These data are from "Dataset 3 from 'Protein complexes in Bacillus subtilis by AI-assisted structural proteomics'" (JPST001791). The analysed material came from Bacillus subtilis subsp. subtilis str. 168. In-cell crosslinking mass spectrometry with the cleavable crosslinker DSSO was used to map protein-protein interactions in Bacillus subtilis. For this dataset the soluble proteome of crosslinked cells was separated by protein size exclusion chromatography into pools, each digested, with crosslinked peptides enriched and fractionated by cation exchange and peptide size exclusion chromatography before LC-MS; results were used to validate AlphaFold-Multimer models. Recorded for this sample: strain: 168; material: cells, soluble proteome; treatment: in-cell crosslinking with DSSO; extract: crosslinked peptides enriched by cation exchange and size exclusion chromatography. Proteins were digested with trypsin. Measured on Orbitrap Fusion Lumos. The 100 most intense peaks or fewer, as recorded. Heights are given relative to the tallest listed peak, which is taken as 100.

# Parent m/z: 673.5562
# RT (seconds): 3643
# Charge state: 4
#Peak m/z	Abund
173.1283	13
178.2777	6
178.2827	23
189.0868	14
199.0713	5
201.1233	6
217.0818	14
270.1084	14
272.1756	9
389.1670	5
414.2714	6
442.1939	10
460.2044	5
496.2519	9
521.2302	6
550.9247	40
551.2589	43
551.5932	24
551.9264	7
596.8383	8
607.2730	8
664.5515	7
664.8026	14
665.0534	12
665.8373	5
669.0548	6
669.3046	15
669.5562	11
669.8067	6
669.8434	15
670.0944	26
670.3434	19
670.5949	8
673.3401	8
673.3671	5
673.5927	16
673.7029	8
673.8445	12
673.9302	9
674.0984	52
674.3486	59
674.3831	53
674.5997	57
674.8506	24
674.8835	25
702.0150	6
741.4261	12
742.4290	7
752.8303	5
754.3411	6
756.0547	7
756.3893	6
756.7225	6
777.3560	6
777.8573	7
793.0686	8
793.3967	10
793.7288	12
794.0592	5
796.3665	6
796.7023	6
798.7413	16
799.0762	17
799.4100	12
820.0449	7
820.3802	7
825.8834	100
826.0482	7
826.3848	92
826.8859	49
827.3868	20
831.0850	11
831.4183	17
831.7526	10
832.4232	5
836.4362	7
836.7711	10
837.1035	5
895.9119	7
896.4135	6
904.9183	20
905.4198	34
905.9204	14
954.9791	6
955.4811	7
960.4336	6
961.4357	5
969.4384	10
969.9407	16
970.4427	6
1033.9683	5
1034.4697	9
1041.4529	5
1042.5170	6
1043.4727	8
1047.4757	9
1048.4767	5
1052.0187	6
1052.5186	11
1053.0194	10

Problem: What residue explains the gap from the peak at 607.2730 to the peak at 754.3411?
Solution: The residue mass of phenylalanine (F) is 147.0684, which matches the gap of 147.0681.

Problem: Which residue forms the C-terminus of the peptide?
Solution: K, that is, lysine.

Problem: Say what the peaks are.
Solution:
* 777.36 = y13 2+
* 825.88 = y14 2+ +P
* 550.92 = y14 3+
* 904.92 = y16 2+ +GT
* 969.44 = y17 2+ +E
* 217.08 = b2 +DT
* 389.17 = b4 +AT
* 460.20 = b5 +A
* 607.27 = b6 +F
* 754.34 = b7 +F
* 1041.45 = b10 +EGT
* 895.91 = y16-H2O 2+
* 960.43 = y17-H2O 2+
* 1033.97 = y18-H2O 2+
* 1034.47 = y18-NH3 2+
* 199.07 = b2-H2O
* 270.11 = b3-H2O
* 442.19 = b5-H2O
* 189.09 = a2
* 669.05 = parent-H2O 4+
* 669.30 = parent-NH3 4+
* 551.26 = y14 3+ isotope
* 551.59 = y14 3+ 2nd isotope
* 551.93 = y14 3+ 3rd isotope
* 669.56 = parent-NH3 4+ isotope
* 669.81 = parent-NH3 4+ 2nd isotope
* 777.86 = y13 2+ isotope
* 826.38 = y14 2+ isotope
* 826.89 = y14 2+ 2nd isotope
* 827.39 = y14 2+ 3rd isotope
* 896.41 = y16-H2O 2+ isotope
* 905.42 = y16 2+ isotope
* 905.92 = y16 2+ 2nd isotope
* 969.94 = y17 2+ isotope
* 970.44 = y17 2+ 2nd isotope

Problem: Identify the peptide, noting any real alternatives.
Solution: DTATAFFEGTPGYEEQMFGEHAKK
How sure: 0.99
Alternative assignments: none found

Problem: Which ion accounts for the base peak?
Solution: You are looking at y14 2+ at m/z 825.8834, which corresponds to the last 14 residues (PGYEEQMFGEHAKK), charge 2+.

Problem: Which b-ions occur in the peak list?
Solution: b2, b4, b5, b6, b7 and b10.